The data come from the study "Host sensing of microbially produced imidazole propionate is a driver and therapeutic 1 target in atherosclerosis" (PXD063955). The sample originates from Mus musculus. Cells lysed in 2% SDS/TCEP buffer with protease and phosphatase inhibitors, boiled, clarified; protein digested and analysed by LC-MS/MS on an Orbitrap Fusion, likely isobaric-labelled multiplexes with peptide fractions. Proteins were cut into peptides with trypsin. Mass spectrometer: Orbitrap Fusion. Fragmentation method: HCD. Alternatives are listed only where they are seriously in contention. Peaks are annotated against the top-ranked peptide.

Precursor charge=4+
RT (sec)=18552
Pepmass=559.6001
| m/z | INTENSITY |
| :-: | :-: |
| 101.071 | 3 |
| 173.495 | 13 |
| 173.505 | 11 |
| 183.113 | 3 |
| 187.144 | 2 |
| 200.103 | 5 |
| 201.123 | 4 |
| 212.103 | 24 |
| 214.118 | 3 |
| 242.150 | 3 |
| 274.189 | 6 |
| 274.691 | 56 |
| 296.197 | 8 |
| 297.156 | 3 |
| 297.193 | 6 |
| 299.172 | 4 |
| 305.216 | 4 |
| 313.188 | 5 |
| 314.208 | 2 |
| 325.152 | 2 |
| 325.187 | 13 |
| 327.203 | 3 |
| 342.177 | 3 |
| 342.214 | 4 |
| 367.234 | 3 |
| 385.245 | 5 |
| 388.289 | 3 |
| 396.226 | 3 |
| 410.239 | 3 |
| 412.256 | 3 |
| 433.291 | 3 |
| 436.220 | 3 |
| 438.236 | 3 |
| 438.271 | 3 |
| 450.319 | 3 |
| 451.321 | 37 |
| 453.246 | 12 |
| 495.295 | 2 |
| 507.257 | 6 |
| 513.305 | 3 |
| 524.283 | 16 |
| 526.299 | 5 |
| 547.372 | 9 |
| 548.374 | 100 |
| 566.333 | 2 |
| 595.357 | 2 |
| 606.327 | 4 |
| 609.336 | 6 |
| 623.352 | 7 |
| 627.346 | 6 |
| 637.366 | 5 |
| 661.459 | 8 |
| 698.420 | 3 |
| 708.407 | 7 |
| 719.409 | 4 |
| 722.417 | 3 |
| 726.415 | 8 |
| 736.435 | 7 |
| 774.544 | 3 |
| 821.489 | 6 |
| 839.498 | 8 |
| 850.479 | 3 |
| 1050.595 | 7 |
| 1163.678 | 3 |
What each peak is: 101.071 immonium Q, 183.113 b(2)-H2O, 200.103 int AQ, 201.123 b(2), 212.103 int PN, 214.118 int GGV, 242.150 int IQ, 274.691 y(2)²⁺, 296.197 b(3)-H2O, 299.172 int QAV, 305.216 whole tag, 313.188 int IAQ, 314.208 b(3), 325.187 int LPN, 327.203 int GGVL, 342.177 int QGGV, 367.234 b(4)-H2O, 385.245 b(4), 412.256 int IQAV, 438.271 int LPNI, 451.321 y(1), 453.246 int PNIQ, 495.295 b(5)-H2O, 513.305 b(5), 524.283 int PNIQA, 548.374 y(2), 609.336 b(7)-H2O, 623.352 int PNIQAV, 627.346 b(7), 661.459 y(3), 698.420 a(8), 708.407 b(8)-H2O, 726.415 b(8), 774.544 y(4), 821.489 b(9)-H2O, 839.498 b(9), 1050.595 b(11), 1163.678 b(12)
Best hit: VTIAQGGVLPNIQAVLLPK[TMTpro] - confident, 99%
Modifications: a TMTpro tag on K19; Monoisotopic mass: 2234.3687 Da; Error: +1.2 ppm; Share of listed intensity explained: 77%; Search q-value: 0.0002; Observed mass: 2234.371 Da